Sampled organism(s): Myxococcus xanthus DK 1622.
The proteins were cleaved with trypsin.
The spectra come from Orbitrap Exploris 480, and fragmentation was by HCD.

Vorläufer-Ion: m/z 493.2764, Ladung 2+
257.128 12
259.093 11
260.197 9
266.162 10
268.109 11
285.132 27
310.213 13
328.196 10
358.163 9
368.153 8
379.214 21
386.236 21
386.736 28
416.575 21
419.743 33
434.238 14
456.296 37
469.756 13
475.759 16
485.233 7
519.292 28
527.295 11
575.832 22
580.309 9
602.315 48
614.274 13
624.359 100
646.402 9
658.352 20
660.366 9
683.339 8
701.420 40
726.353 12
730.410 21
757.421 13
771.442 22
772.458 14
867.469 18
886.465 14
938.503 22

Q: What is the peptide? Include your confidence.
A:
1. FHGIDGVIK, 0.98

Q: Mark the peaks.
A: y2 = 260.197 | y5++ = 266.162 | y7 = 701.420 | y8++ = 419.743 | b2 = 285.132 | b7 = 726.353

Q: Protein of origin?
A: ATP-dependent Clp protease ATP-binding subunit ClpX (clpX, Q1D541), residues 258 to 266.

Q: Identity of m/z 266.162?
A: Ion: y5++. m/z: 266.162. Corresponds to the last 5 residues (DGVIK), charge 2+.

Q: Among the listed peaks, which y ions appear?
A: y2, y5, y7 and y8.

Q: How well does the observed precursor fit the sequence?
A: theoretical_mz=493.2769; error=-1.0 ppm.